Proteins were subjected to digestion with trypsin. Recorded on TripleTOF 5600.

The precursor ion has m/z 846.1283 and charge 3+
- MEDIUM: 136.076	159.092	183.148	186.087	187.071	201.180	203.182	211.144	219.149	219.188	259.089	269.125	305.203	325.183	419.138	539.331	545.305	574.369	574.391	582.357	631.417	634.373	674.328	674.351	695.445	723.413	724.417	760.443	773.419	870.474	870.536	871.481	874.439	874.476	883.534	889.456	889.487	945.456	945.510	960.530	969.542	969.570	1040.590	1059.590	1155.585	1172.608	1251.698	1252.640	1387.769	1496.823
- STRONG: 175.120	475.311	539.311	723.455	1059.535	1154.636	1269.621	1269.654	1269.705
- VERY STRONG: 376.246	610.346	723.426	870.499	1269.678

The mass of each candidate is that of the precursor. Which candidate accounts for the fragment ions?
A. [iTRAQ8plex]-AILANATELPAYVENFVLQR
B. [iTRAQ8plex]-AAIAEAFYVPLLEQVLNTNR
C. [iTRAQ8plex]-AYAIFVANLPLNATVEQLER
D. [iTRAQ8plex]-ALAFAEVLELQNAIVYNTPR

(C)

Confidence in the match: 0.99
Labelled peaks: [(610.346, "b3"), (870.499, "b5"), (723.426, "b4"), (1269.678, "y11"), (376.246, "b1"), (1154.636, "b8"), (175.120, "y1"), (1059.535, "y9"), (539.311, "b2"), (969.570, "b6"), (874.476, "y7"), (945.510, "y8"), (183.148, "int. LP-CO"), (545.305, "y4"), (211.144, "int. LP"), (1172.608, "y10"), (1155.585, "y10-NH3"), (582.357, "a3"), (136.076, "Y immonium"), (1040.590, "b7"), (186.087, "int. AN"), (1252.640, "y11-NH3"), (674.351, "y5"), (773.419, "y6"), (1496.823, "y13")]